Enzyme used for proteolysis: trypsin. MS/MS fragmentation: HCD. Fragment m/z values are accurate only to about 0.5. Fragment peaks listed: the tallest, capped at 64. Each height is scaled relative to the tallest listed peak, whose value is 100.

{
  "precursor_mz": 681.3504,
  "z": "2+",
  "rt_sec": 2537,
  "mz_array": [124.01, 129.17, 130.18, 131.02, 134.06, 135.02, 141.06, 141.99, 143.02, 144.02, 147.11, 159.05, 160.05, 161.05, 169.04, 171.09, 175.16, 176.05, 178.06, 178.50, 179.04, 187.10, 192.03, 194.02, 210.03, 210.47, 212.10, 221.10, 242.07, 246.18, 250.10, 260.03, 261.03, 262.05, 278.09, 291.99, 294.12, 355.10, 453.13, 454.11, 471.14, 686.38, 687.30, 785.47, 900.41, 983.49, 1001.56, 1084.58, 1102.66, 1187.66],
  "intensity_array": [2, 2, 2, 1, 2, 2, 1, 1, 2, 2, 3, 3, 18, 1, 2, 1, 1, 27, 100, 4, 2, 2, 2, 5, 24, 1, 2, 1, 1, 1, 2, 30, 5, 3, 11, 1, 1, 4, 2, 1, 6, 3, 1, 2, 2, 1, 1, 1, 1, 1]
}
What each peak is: 147.11 y_1 +K, 260.03 y_2 +L, 686.38 b_5, 900.41 b_7 +VD, 129.17 y_1-H2O, 687.30 b_5 isotope
Top candidate: DRDLE(cam)VDTTLK, 0.20 / D(cam)RDLEVDTTLK, 0.05 / DRD(cam)LEVDTTLK, 0.05